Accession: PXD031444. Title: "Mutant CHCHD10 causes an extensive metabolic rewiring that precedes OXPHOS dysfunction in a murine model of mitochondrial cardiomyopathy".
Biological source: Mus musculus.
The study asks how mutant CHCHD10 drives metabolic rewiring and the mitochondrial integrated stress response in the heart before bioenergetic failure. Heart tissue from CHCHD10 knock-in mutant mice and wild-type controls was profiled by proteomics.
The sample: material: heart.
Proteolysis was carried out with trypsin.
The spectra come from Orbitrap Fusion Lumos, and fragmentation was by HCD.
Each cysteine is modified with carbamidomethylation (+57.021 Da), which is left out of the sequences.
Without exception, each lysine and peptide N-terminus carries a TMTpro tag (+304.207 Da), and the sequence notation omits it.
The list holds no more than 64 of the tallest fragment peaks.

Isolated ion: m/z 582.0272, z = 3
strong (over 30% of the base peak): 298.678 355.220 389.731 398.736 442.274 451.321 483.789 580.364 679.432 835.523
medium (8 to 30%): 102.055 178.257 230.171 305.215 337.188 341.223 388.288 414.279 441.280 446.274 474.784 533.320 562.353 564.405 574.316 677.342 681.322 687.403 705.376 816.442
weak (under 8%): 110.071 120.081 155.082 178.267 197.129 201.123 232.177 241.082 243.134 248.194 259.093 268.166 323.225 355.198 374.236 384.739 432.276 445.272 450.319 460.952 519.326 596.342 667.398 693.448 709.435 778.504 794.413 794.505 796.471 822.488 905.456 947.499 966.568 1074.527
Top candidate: HPGLSIGVVEK
Match probability: 99%
Molecular formula: C67[13C]14H136N16[15N]4O21; Calculated mass: 1743.0540 Da; Matched intensity: 70%; Backbone bonds with an ion: 9 of 10; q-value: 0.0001; From protein: L-2-hydroxyglutarate dehydrogenase, mitochondrial (L2hgdh, Q91YP0); Location: 72-82; Taxon: Mus musculus; Neutral mass: 1743.060 Da; Order not shown by the fragments: P2-G3
Fragment annotation:
102.055 → imm E
110.071 → imm H
155.082 → int(PG)
201.123 → int(LS)
268.166 → int(PGL)
298.678 → b3++
305.215 → tag ion
355.198 → int(PGLS)
355.220 → b4++
389.731 → b5-H2O++
398.736 → b5++
414.279 → a1+
442.274 → b1+
446.274 → b6-H2O++
451.321 → y1+
474.784 → b7-H2O++
483.789 → b7++
533.320 → b8++
562.353 → y2-H2O+
580.364 → y2+
679.432 → y3+
709.435 → b4+
778.504 → y4+
796.471 → b5+
835.523 → y5+
966.568 → b7+